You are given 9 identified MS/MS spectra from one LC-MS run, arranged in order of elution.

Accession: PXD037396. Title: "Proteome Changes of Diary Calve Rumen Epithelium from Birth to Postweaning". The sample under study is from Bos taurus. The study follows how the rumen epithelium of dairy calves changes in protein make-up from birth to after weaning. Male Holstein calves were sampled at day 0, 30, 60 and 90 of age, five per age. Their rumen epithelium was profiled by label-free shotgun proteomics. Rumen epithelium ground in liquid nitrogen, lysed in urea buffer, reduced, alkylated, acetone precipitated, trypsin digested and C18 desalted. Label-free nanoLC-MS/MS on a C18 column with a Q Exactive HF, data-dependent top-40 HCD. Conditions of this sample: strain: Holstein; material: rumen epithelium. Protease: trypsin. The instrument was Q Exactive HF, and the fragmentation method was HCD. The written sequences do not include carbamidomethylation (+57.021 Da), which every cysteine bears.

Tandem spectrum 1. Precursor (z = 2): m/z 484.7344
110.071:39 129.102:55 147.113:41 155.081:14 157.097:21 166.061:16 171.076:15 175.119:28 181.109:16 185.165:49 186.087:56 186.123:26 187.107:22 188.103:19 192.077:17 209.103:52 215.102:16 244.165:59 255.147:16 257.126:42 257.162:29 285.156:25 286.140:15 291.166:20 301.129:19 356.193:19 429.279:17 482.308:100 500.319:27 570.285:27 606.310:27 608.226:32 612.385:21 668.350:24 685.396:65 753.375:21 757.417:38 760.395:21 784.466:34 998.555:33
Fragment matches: 147.113 [y1 +K], 291.166 [y3 +SG], 606.310 [y6 +TDV], 753.375 [y7 +F], 129.102 [y1-H2O], 186.123 [y2-H2O], 187.107 [y2-NH3], 188.103 [a2]
Interpretation: NTFTDVSGK
Estimated confidence: fairly confident, 90%
Calculated monoisotopic mass: 967.4611 Da
Share of listed intensity explained: 19%
Protein's organism: Bos taurus
Order not fixed by the main ion series: N1-T2, T4-V6, S7-G8
Apparently also in the isolation window: VGQAVDVVGQAGKPK (3+), giving 157.097 [b2], 244.165 [y2], 285.156 [b3], 356.193 [b4], 429.279 [y4], 500.319 [y5], 570.285 [b6], 685.396 [y7], 784.466 [y8]

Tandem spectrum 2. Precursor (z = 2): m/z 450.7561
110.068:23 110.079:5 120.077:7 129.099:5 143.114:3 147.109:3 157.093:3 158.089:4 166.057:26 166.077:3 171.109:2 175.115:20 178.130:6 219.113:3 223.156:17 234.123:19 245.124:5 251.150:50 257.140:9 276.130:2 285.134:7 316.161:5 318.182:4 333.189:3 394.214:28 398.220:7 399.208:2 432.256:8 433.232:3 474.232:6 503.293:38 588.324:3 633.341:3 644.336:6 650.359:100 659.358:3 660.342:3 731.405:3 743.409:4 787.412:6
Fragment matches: 333.189 [y3 +ASR], 432.256 [y4 +V], 503.293 [y5 +A], 650.359 [y6 +F], 787.412 [y7 +H], 394.214 [y7²⁺], 251.150 [b2 +LH], 398.220 [b3 +F], 245.124 [y2-NH3], 316.161 [y3-NH3], 633.341 [y6-NH3], 223.156 [a2], 219.113 [int FA], 257.140 [int HF-CO], 285.134 [int HF], 318.182 [int FAV]
Interpretation: LHFAVASR
Estimated confidence: confident, 99%
Calculated monoisotopic mass: 899.4977 Da
Share of listed intensity explained: 64%
Protein's organism: Bos taurus
Order not fixed by the main ion series: A6-R8

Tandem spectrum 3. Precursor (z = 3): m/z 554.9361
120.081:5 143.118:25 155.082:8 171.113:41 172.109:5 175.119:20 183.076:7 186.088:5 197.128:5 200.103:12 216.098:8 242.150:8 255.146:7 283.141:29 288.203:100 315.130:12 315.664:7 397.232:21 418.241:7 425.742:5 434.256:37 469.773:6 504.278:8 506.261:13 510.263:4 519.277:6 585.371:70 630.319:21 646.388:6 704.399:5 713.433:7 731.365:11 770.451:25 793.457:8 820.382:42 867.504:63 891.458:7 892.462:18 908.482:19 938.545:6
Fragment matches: 418.241 [y3 +DRK], 630.319 [y5 +PD], 315.664 [y5²⁺], 731.365 [y6 +T], 171.113 [b2 +LG], 143.118 [a2], 120.081 [F immonium]
Interpretation: LGQEFDEITPDDRK
Estimated confidence: fairly confident, 90%
Calculated monoisotopic mass: 1661.7897 Da
Share of listed intensity explained: 16%
Protein's organism: Bos taurus
Order not fixed by the main ion series: L1-G2, Q3-I8, P10-D11, D12-K14
Apparently also in the isolation window: GLAPGQPVTLR (2+), giving 175.119 [y1], 242.150 [b3], 288.203 [y2], 585.371 [y5], 713.433 [y6], 770.451 [y7], 867.504 [y8], 938.545 [y9]

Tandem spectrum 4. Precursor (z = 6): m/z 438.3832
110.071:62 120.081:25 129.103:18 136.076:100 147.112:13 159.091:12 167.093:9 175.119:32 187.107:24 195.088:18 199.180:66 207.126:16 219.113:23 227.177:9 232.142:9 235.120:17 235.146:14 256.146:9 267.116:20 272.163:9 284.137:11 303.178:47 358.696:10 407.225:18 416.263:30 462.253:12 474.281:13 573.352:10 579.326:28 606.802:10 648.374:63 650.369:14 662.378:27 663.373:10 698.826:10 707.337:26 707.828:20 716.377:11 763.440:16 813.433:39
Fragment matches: 175.119 [y1 +R], 232.142 [y2 +G], 303.178 [y3 +A], 416.263 [y4 +L], 579.326 [y5 +Y], 716.377 [y6 +H], 358.696 [y6²⁺], 813.433 [y7 +P], 407.225 [y7²⁺], 707.337 [y12²⁺], 606.802 [b11²⁺], 707.828 [b13²⁺ +SD], 698.826 [b13-H2O²⁺], 235.146 [a2], 167.093 [int GH-CO], 187.107 [int VS], 195.088 [int GH], 207.126 [int HP-CO], 235.120 [int HP], 110.071 [H immonium], 120.081 [F immonium], 136.076 [Y immonium], 159.091 [W immonium]
Interpretation: VYMGHGGKPWVSDFNHPHYLAGR
Estimated confidence: fairly confident, 90%
Calculated monoisotopic mass: 2624.2495 Da
Share of listed intensity explained: 63%
Protein's organism: Bos taurus
Order not fixed by the main ion series: V1-V11, S12-D13, F14-H16

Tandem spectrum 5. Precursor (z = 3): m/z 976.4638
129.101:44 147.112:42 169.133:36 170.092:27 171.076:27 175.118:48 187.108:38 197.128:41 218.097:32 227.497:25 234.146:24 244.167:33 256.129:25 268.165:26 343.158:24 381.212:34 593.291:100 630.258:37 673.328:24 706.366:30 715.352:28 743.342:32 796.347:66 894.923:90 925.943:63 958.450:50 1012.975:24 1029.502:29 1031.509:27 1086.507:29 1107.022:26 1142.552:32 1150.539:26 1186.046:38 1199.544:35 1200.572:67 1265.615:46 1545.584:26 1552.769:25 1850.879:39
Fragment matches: 147.112 [y1 +K], 234.146 [y2 +S], 381.212 [y3 +F], 593.291 [y5 +PD], 706.366 [y6 +L], 1031.509 [y9 +SHT], 1265.615 [y11 +SF], 1552.769 [y14 +STV], 1850.879 [y18], 925.943 [y18²⁺], 1012.975 [y20²⁺ +SS], 1107.022 [y22²⁺ +GM], 1150.539 [y23²⁺ +S], 1186.046 [y24²⁺ +A], 187.108 [b2 +VS], 715.352 [b8], 129.101 [y1-H2O], 256.129 [b3-H2O], 343.158 [b4-H2O], 169.133 [int PV-CO], 197.128 [int PV], 268.165 [int PVA]
Interpretation: VSSSPVASGMSSPSGGSTVSFSHTLPDFSK
Estimated confidence: fairly confident, 90%
Calculated monoisotopic mass: 2926.3655 Da
Share of listed intensity explained: 53%
Protein's organism: Bos taurus
Order not fixed by the main ion series: V1-S2, S3-V6, G9-M10, P13-G16, S17-V19, S20-F21, S22-T24, P26-D27

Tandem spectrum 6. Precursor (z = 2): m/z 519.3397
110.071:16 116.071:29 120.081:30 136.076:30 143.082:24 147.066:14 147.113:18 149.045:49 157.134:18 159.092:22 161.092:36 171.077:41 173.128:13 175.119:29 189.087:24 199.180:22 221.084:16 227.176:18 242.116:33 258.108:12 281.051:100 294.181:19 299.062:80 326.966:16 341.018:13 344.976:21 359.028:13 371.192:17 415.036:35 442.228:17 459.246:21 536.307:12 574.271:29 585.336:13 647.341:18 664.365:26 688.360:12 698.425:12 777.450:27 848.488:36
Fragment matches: 147.113 [y1 +K], 585.336 [y7], 698.425 [y8 +L], 227.176 [b2 +IL], 199.180 [a2]
Interpretation: ILLLGPVGAGK
Estimated confidence: fairly confident, 90%
Calculated monoisotopic mass: 1036.6645 Da
Share of listed intensity explained: 8%
Protein's organism: Bos taurus
Order not fixed by the main ion series: G5-G10

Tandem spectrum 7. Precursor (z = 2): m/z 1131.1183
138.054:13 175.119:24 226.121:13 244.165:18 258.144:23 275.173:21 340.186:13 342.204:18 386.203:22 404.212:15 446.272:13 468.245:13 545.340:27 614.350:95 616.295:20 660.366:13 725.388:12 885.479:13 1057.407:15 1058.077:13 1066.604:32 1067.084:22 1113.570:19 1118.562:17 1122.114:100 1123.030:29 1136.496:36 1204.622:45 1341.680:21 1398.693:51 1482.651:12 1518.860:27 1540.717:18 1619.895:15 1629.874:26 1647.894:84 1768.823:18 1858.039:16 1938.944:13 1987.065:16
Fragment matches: 275.173 [y2 +QK], 404.212 [y3 +E], 614.350 [y5 +PI], 1066.604 [y18²⁺], 1518.860 [b13], 1647.894 [b14 +E], 1858.039 [b16 +PI], 1987.065 [b17 +E], 1058.077 [b18²⁺ +Q], 258.144 [y2-NH3], 386.203 [y3-H2O], 725.388 [y6-H2O], 1629.874 [b14-H2O], 1619.895 [a14], 1122.114 [parent-H2O²⁺], 340.186 [int LEP], 468.245 [int PIEQ]
Interpretation: EPEKEIRPALELLEPIEQK
Estimated confidence: fairly confident, 90%
Calculated monoisotopic mass: 2260.2315 Da
Share of listed intensity explained: 53%
Protein's organism: Bos taurus
Order not fixed by the main ion series: P2-L13, P15-I16

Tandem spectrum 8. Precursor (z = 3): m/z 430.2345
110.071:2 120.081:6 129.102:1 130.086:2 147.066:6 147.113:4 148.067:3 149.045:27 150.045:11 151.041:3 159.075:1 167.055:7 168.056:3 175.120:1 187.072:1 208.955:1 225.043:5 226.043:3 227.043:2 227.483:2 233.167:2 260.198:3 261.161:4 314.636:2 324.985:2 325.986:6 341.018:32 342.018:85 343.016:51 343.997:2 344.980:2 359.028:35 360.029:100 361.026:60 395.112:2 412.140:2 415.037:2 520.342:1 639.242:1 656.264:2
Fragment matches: 147.113 [y1 +K], 260.198 [y2 +I], 412.140 [b3 +CNH], 656.264 [b5 +PF], 129.102 [y1-H2O], 130.086 [y1-NH3], 395.112 [b3-NH3], 639.242 [b5-NH3], 110.071 [H immonium], 120.081 [F immonium]
Interpretation: CNHPFLFLIK
Estimated confidence: fairly confident, 90%
Calculated monoisotopic mass: 1287.6798 Da
Share of listed intensity explained: 5%
Protein's organism: Bos taurus
Order not fixed by the main ion series: C1-H3, P4-F5, L6-L8

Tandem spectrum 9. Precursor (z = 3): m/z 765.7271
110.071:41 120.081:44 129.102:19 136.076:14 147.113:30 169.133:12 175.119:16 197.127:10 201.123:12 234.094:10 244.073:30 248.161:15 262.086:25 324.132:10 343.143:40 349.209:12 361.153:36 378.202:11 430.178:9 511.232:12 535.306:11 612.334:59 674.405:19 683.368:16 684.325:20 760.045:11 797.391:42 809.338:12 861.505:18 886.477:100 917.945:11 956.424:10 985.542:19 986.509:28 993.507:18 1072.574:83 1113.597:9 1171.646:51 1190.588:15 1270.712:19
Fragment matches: 147.113 [y1 +K], 248.161 [y2 +T], 349.209 [y3 +T], 861.505 [y9], 1113.597 [y11 +DH], 986.509 [y19²⁺], 324.132 [b3 +EGH], 809.338 [b8], 956.424 [b9 +F], 129.102 [y1-H2O], 760.045 [parent-NH3³⁺], 110.071 [H immonium], 120.081 [F immonium]
Interpretation: EGHEDVAAFLLDHGASLAITTK
Estimated confidence: fairly confident, 90%
Calculated monoisotopic mass: 2294.1543 Da
Share of listed intensity explained: 26%
Protein's organism: Bos taurus
Order not fixed by the main ion series: E1-H3, E4-A8, D12-H13, G14-I19